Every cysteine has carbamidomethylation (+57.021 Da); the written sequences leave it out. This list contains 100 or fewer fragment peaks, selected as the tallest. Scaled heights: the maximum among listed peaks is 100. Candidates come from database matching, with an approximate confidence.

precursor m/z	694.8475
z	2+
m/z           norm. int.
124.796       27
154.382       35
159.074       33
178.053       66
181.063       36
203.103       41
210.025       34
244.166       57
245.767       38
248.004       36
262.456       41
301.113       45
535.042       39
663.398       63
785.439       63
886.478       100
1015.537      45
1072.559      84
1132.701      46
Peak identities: 203.103 (b2), 244.166 (y2), 301.113 (int. NGE), 785.439 (y7), 886.478 (y8), 1015.537 (y9), 1072.559 (y10)
Candidate: TTNGETAVELEPK, probability 99%
Modifications: none
Elemental formula: C58H97N15O24
Theoretical neutral mass: 1387.6831 Da
Error: -1.9 ppm
Bond coverage: 6 of 12
Species: Drosophila melanogaster
Observed mass: 1387.680 Da

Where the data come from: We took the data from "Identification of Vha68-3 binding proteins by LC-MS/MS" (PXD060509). Biological source: Drosophila melanogaster. Sample conditions: strain: S2 cell line; material: cells; extract: anti-HA immunoprecipitate, in-gel digest. The peptides come from proteins digested with trypsin. Recorded on Orbitrap Fusion Lumos. Where isotope peaks gave a fragment's charge, it was converted to its singly charged m/z.